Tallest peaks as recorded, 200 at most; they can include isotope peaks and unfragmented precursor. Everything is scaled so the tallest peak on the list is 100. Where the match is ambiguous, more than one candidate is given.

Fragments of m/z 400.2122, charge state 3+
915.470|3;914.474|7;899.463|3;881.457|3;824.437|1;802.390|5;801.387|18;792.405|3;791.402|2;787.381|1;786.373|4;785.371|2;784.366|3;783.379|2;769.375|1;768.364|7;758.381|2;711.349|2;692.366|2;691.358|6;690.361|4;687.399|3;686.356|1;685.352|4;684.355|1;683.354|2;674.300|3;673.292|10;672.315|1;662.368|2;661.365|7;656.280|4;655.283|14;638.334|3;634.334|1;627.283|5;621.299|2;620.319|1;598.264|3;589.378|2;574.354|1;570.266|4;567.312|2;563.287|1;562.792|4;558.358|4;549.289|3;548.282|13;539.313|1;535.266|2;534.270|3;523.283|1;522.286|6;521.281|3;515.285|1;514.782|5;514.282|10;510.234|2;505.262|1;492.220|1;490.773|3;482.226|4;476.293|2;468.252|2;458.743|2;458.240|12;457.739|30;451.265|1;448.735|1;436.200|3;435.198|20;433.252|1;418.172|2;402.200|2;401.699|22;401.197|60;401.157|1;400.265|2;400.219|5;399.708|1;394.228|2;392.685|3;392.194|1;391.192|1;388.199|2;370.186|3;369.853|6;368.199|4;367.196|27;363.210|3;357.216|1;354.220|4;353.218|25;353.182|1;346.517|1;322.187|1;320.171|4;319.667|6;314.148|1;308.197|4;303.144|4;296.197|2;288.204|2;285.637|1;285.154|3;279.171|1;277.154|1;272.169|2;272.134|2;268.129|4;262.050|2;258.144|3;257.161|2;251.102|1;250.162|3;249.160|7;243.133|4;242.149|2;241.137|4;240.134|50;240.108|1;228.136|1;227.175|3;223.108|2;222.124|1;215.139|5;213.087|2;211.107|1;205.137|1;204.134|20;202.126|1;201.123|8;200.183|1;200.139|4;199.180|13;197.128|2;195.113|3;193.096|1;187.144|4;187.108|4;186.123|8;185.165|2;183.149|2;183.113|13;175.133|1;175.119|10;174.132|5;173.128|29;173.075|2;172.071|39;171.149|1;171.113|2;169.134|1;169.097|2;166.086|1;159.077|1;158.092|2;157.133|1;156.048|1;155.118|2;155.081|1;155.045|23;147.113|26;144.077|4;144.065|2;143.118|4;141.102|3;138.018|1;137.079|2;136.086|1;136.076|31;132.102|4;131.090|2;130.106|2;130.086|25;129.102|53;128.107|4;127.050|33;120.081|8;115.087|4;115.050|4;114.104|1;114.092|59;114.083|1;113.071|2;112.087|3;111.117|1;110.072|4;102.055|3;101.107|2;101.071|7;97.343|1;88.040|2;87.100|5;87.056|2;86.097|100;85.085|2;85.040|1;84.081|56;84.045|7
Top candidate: GNLLYRDYGK (very strong, 99%)
Modified residues: none | Calculated monoisotopic mass: 1197.6142 Da | Error: +0.5 ppm | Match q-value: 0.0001 | Order not fixed by the main ion series: G1-N2
Explained peaks:
* 84.081 = Imm-K-NH3
* 85.085 = Imm-K-NH3 isotope
* 86.097 = Imm-L/I
* 87.056 = Imm-N
* 87.100 = Imm-L/I isotope
* 88.040 = Imm-D
* 101.107 = Imm-K
* 112.087 = Imm-R-NH3
* 129.102 = y1-H2O
* 130.086 = y1-NH3
* 130.106 = y1-H2O isotope
* 131.090 = y1-NH3 isotope
* 136.076 = Imm-Y
* 137.079 = Imm-Y isotope
* 144.077 = a2
* 147.113 = y1
* 155.045 = b2-NH3
* 156.048 = b2-NH3 isotope
* 172.071 = b2
* 173.075 = b2 isotope
* 186.123 = y2-H2O
* 187.108 = y2-NH3
* 204.134 = y2
* 205.137 = y2 isotope
* 257.161 = a3
* 268.129 = b3-NH3
* 285.154 = b3
* 319.667 = y5++
* 320.171 = y5++ isotope
* 367.196 = y3
* 368.199 = y3 isotope
* 392.194 = y6-H2O++
* 392.685 = y6-NH3++
* 433.252 = int. LYR
* 435.198 = int. YRD
* 436.200 = int. YRD isotope
* 448.735 = y7-H2O++
* 457.739 = y7++
* 458.240 = y7++ isotope
* 458.743 = y7++ 2nd isotope
* 482.226 = y4
* 492.220 = int. RDYG
* 514.282 = y8++
* 514.782 = y8++ isotope
* 515.285 = y8++ 2nd isotope
* 548.282 = int. LYRD
* 549.289 = int. LYRD isotope
* 562.792 = y9-NH3++
* 598.264 = int. YRDY
* 620.319 = y5-H2O
* 621.299 = y5-NH3
* 783.379 = y6-H2O
* 784.366 = y6-NH3
* 785.371 = y6-NH3 isotope
* 801.387 = y6
* 802.390 = y6 isotope
* 914.474 = y7
* 915.470 = y7 isotope

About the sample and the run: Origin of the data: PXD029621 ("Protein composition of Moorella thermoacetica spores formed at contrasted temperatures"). Organism of origin: Moorella thermoacetica ATCC 39073. Spores lysed by bead beating, proteins given a short SDS-PAGE migration and in-gel trypsin digestion; nanoLC C18 75-min gradient on a Q Exactive Plus, data-dependent HCD, label-free spectral counting. Sample details: strain: ATCC 39073; material: spores; treatment: sporulation at 55 °C; medium: meat liver agar; extract: total spore protein extract. The proteins were cleaved with trypsin. The instrument was Exactive Plus, and the fragmentation method was HCD.